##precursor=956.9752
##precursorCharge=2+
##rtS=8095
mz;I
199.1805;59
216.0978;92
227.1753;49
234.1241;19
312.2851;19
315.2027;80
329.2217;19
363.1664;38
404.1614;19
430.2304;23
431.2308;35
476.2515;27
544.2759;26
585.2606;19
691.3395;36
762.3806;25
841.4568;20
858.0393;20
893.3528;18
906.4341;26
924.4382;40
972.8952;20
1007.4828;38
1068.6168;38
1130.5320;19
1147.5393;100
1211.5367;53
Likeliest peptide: LITNFIGM[Oxidation]TGSAFNDPAK
Certainty: very strong, 99%
Modifications: oxidation on M8; Molecular formula: C85H133N21O27S; Monoisotopic mass: 1911.9400 Da; Matched intensity: 69%; Cleavages seen: 9 of 17; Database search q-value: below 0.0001; Species: Chlorobaculum tepidum
Peaks accounted for:
315.2027: y3
430.2304: y4
544.2759: y5
691.3395: y6
762.3806: y7
906.4341: y9
1007.4828: y10
1211.5367: y12
227.1753: b2
1147.5393: y12-CH4SO
199.1805: a2
216.0978: internal TN
363.1664: internal TNF
476.2515: internal ITNF

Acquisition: In terms of species, the sample is from Chlorobaculum tepidum TLS. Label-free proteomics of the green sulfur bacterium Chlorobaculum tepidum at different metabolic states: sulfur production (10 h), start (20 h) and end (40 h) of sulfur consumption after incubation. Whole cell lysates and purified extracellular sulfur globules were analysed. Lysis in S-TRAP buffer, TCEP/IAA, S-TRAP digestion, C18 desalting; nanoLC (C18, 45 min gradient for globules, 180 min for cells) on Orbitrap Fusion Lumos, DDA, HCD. Cleavage enzyme: trypsin. The experiment used HCD for fragmentation.